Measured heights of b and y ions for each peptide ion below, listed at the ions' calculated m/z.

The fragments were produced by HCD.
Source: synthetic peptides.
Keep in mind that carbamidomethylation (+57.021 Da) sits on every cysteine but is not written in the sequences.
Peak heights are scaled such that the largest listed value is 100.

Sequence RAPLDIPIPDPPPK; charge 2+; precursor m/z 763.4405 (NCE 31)
productMz: 244.166; h: 6; id: y2
productMz: 341.218; h: 17; id: y3
productMz: 438.271; h: 100; id: y4
productMz: 553.309; h: 12; id: b5
productMz: 666.393; h: 3; id: b6
productMz: 763.435; h: 15; id: y7
productMz: 876.530; h: 5; id: b8
productMz: 973.572; h: 1; id: y9
productMz: 1088.599; h: 71; id: y10
productMz: 1185.663; h: 2; id: b11

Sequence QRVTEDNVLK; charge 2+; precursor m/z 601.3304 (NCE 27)
productMz: 147.113; h: 61; id: y1
productMz: 260.197; h: 72; id: y2
productMz: 285.167; h: 5; id: b2
productMz: 359.265; h: 6; id: y3
productMz: 384.235; h: 1; id: b3
productMz: 422.201; h: 40; id: b7^2+
productMz: 471.736; h: 38; id: b8^2+
productMz: 473.308; h: 44; id: y4
productMz: 485.283; h: 3; id: b4
productMz: 528.278; h: 7; id: b9^2+
productMz: 537.301; h: 2; id: y9^2+
productMz: 588.335; h: 11; id: y5
productMz: 614.326; h: 13; id: b5
productMz: 717.378; h: 2; id: y6
productMz: 729.353; h: 53; id: b6
productMz: 843.396; h: 57; id: b7
productMz: 917.494; h: 8; id: y8
productMz: 942.464; h: 100; id: b8
productMz: 1055.548; h: 74; id: b9

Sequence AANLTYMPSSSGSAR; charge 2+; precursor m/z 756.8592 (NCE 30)
productMz: 143.081; h: 4; id: b2
productMz: 175.119; h: 2; id: y1
productMz: 257.124; h: 26; id: b3
productMz: 370.208; h: 6; id: b4
productMz: 374.683; h: 1; id: y8^2+
productMz: 390.210; h: 1; id: y4
productMz: 471.256; h: 8; id: b5
productMz: 477.242; h: 2; id: y5
productMz: 564.274; h: 4; id: y6
productMz: 634.320; h: 4; id: b6
productMz: 651.306; h: 3; id: y7
productMz: 748.358; h: 100; id: y8
productMz: 765.360; h: 4; id: b7
productMz: 879.399; h: 42; id: y9
productMz: 1042.462; h: 47; id: y10
productMz: 1143.510; h: 38; id: y11
productMz: 1256.594; h: 5; id: y12